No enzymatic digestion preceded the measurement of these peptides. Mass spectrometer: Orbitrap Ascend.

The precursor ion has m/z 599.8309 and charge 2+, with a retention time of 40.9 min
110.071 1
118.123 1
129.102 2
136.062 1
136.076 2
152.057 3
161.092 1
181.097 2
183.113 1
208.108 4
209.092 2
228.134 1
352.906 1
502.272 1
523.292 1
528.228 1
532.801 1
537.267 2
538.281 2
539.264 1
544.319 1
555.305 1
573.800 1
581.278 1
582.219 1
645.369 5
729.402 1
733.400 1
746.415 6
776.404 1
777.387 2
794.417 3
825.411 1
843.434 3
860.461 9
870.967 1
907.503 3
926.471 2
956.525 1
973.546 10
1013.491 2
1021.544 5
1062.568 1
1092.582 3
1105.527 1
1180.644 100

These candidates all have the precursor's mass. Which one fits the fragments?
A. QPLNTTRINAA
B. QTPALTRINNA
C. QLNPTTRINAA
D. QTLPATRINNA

Final answer: A, QPLNTTRINAA.

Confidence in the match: 0.99
Fragment matches: y2 at 161.09; b2-H2O at 208.11; b2-NH3 at 209.09; b5-NH3 at 537.27; y5 at 544.32; b10++ at 555.31; y6 at 645.37; y7-NH3 at 729.40; y7 at 746.42; b7-NH3 at 794.42; y8-NH3 at 843.43; y8 at 860.46; b8-NH3 at 907.50; y9-NH3 at 956.53; y9 at 973.55; b9-NH3 at 1021.54; b10-NH3 at 1092.58